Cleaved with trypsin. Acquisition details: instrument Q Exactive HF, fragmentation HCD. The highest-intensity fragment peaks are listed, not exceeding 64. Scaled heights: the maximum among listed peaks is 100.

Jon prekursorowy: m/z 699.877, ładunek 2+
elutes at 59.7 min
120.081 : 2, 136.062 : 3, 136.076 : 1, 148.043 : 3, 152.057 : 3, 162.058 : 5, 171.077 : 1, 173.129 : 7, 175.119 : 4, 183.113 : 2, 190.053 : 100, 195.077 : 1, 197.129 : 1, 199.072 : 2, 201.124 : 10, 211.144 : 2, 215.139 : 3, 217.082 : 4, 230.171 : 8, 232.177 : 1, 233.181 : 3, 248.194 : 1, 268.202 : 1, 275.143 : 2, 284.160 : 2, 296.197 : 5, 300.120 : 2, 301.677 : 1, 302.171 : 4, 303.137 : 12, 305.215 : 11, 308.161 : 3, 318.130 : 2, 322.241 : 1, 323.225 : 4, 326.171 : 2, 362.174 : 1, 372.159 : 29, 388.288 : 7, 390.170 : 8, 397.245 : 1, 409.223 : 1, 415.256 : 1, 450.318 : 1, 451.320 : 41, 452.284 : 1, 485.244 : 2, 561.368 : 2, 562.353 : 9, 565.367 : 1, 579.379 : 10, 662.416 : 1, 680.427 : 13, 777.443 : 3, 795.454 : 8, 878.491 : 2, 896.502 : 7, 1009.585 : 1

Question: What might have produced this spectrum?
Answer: (+42.01)-M(+15.99)ISLTDTQK(+304.21) 99%

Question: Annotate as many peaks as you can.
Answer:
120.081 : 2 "?", 136.062 : 3 "?", 136.076 : 1 "?", 148.043 : 3 "?", 152.057 : 3 "?", 162.058 : 5 "a1+", 171.077 : 1 "?", 173.129 : 7 "int. IS-CO", 175.119 : 4 "?", 183.113 : 2 "int. IS-H2O", 190.053 : 100 "b1+", 195.077 : 1 "?", 197.129 : 1 "int. LT-H2O", 199.072 : 2 "int. TD-H2O", 201.124 : 10 "int. IS", 211.144 : 2 "?", 215.139 : 3 "int. LT", 217.082 : 4 "int. TD", 230.171 : 8 "?", 232.177 : 1 "?", 233.181 : 3 "?", 248.194 : 1 "?", 268.202 : 1 "?", 275.143 : 2 "a2+", 284.160 : 2 "int. SLT-H2O", 296.197 : 5 "?", 300.120 : 2 "int. TDT-H2O", 301.677 : 1 "?", 302.171 : 4 "int. SLT", 303.137 : 12 "b2+", 305.215 : 11 "whole tag", 308.161 : 3 "?", 318.130 : 2 "int. TDT", 322.241 : 1 "?", 323.225 : 4 "?", 326.171 : 2 "b3-CH4SO+", 362.174 : 1 "a3+", 372.159 : 29 "b3-H2O+", 388.288 : 7 "?", 390.170 : 8 "b3+", 397.245 : 1 "?", 409.223 : 1 "?", 415.256 : 1 "int. ISLT", 450.318 : 1 "?", 451.320 : 41 "y1+", 452.284 : 1 "?", 485.244 : 2 "b4-H2O+", 561.368 : 2 "y2-H2O+", 562.353 : 9 "y2-NH3+", 565.367 : 1 "?", 579.379 : 10 "y2+", 662.416 : 1 "y3-H2O+", 680.427 : 13 "y3+", 777.443 : 3 "y4-H2O+", 795.454 : 8 "y4+", 878.491 : 2 "y5-H2O+", 896.502 : 7 "y5+", 1009.585 : 1 "y6+"

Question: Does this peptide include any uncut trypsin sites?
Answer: It has none.